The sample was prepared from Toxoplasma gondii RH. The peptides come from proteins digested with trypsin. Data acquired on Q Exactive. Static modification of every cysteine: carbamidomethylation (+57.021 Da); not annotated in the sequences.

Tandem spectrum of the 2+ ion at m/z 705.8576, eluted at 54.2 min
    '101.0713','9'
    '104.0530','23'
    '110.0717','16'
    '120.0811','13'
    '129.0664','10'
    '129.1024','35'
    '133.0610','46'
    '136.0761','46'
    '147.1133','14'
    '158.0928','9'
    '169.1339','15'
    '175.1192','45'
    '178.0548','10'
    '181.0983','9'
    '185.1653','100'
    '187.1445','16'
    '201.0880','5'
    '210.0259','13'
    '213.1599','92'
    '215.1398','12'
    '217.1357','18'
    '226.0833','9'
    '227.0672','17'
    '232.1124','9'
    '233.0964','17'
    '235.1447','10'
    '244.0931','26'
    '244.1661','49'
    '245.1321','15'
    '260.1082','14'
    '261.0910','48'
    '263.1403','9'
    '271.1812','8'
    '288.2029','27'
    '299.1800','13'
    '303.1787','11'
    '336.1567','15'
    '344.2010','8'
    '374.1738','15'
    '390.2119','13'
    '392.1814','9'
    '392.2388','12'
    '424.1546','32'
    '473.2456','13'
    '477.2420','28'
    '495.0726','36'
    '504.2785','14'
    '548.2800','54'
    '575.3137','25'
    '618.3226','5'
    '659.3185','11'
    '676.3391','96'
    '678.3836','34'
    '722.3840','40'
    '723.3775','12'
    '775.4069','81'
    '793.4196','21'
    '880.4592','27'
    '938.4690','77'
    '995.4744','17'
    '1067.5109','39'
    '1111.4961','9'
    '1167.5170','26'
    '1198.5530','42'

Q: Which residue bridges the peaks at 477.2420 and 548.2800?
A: With a residue mass of 71.0371, alanine (A) matches the gap of 71.0380.

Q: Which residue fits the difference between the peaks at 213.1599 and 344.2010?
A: The interval measures 131.0411 and matches methionine (M), residue mass 131.0405.

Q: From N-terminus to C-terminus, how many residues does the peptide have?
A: The peptide is 13 residues long.

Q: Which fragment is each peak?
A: y1 +R (175.12), y3 +GA (303.18), y4 +S (390.21), y5 +S (477.24), y6 +A (548.28), y7 +Q (676.34), y8 +V (775.41), y9 +Y (938.47), y10 +E (1067.51), y11 +M (1198.55), b2 +VL (213.16), b3 +M (344.20), b4 +E (473.25), y1-NH3 (158.09), y7-NH3 (659.32), a2 (185.17), int GA (129.07), int LM-CO (217.14), int ME-CO (233.10), int YV-CO (235.14), int LM (245.13), int ME (261.09), int YV (263.14), int LME (374.17), int EYV (392.18), int MEY (424.15), imm Q (101.07), imm M (104.05), imm Y (136.08)

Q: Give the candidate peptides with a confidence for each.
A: VLMEYVQASSGAR (99%)
Probably co-isolated: DQGDDSAFASEIR (2+, m/z 705.81): b2 (244.09), y2 (288.20), y4 (504.28), y5 (575.31), y6 (722.38), y7 (793.42), y8 (880.46), y9 (995.47)